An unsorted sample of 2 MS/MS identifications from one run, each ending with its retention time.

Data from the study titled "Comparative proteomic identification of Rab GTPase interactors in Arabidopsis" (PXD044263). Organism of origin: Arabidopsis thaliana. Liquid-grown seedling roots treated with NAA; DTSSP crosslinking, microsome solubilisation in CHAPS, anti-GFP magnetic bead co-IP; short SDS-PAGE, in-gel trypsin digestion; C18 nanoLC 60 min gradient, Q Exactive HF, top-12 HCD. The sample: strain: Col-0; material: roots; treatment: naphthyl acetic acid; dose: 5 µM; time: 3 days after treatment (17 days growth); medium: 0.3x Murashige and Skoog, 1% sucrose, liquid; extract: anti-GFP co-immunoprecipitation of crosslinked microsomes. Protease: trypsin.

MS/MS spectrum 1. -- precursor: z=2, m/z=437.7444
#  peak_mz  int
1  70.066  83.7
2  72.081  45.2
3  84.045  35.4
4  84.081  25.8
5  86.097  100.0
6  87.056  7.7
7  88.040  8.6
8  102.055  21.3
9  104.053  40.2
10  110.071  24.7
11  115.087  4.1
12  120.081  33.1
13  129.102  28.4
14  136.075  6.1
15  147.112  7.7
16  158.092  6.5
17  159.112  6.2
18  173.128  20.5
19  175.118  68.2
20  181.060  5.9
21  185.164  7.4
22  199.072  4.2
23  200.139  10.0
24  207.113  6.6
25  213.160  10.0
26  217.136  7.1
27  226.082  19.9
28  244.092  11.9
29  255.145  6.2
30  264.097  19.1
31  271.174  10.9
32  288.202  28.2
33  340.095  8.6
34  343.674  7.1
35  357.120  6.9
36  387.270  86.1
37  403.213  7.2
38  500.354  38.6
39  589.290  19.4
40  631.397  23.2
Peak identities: 175.118 y1 +R; 288.202 y2 +L; 387.270 y3 +V; 500.354 y4 +I; 631.397 y5 +M; 244.092 b2 +EN; 158.092 y1-NH3; 271.174 y2-NH3; 226.082 b2-H2O; 357.120 b3-H2O; 102.055 a1; 185.164 internal-IV-CO; 213.160 internal-IV; 72.081 imm. V; 84.045 imm. E-H2O; 86.097 imm. L/I; 87.056 imm. N; 104.053 imm. M
ID: ENMIVLR, 0.99
RT: 46.1 min

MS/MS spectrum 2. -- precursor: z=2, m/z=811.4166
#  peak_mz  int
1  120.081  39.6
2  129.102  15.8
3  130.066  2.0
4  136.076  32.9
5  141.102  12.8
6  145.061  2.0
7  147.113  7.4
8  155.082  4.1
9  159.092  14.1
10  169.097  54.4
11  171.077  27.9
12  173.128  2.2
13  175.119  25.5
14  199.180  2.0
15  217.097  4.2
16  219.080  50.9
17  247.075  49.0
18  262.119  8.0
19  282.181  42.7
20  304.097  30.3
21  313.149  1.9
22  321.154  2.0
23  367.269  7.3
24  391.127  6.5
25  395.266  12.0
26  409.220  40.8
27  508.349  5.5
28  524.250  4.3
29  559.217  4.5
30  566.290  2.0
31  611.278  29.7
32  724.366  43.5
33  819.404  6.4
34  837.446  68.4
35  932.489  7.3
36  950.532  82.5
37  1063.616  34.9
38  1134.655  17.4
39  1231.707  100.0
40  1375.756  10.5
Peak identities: 175.119 y1 +R; 409.220 y3 +AY; 524.250 y4 +D; 611.278 y5 +S; 724.366 y6 +L; 837.446 y7 +L; 950.532 y8 +I; 1063.616 y9 +I; 1134.655 y10 +A; 1231.707 y11 +P; 1375.756 y13 +GS; 247.075 b2 +DM; 304.097 b3 +G; 391.127 b4 +S; 559.217 b6 +PA; 321.154 y2-NH3; 219.080 a2; 141.102 internal-PA-CO; 145.061 internal-GS; 169.097 internal-PA; 282.181 internal-PAI; 313.149 internal-GSPA; 395.266 internal-PAII; 508.349 internal-PAIIL; 136.076 imm. Y
ID: DMGSPAIILLSDAYR, 0.99
RT: 85.6 min